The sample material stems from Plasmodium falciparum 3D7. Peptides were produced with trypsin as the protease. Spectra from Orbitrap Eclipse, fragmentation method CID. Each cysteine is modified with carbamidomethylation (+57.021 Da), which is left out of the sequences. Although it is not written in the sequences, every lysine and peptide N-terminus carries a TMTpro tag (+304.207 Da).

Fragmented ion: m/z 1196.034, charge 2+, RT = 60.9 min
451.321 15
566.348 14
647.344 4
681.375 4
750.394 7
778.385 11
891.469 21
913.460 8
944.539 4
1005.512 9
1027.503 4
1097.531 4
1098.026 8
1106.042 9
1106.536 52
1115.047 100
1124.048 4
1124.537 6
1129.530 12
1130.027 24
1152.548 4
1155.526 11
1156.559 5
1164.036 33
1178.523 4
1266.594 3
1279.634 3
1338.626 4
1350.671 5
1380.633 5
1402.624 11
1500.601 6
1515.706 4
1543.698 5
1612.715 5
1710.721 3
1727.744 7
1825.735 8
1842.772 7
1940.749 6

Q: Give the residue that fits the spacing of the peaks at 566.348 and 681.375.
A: The gap is 115.027, which matches aspartate (D), residue mass 115.027.

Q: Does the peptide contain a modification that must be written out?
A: Yes. On the peptide: oxidation on M7 and phosphorylation on S11.

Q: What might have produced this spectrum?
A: NNNMINM[Oxidation]NNYS[Phospho]DDK
How sure: very strong, 99%

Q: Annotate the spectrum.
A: y1 +K 451.32; y2 +D 566.35; y3 +D 681.38; y9 1500.60; b3 +NNN 647.34; b4 +M 778.39; b5 +I 891.47; b6 +N 1005.51; b7 +M[Oxidation] 1152.55; b8 +N 1266.59; b9 +N 1380.63; b10 +Y 1543.70; b12 +S[Phospho]D 1825.74; b13 +D 1940.75; y4-98 750.39; y5-98 913.46; y6-98 1027.50; y9-98 1402.62; y10-98 1515.71; b11-98 1612.72; b12-98 1727.74; b13-98 1842.77; precursor-64^2+ 1164.04